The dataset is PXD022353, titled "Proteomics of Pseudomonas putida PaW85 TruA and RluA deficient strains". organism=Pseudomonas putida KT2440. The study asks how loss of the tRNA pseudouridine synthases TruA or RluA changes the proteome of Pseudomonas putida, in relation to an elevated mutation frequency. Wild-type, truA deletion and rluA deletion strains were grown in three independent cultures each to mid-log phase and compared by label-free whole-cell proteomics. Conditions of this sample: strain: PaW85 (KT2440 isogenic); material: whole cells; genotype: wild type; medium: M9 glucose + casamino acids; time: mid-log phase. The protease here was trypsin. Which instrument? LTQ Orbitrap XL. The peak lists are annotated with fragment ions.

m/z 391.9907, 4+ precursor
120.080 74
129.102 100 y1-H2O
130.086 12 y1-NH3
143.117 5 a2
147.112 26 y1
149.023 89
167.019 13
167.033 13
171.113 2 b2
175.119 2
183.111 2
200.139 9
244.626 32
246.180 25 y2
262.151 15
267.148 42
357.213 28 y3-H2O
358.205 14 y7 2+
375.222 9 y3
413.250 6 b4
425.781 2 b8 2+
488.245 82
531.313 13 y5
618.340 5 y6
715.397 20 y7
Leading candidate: VAKNPVKLPSGVEVK
Probability: 0.99
Modified residues: none
Molecular formula: C71H125N19O20
Calculated monoisotopic mass: 1563.9348 Da
Cleavages seen: 8 of 14
Species: Pseudomonas putida
Neutral mass: 1563.934 Da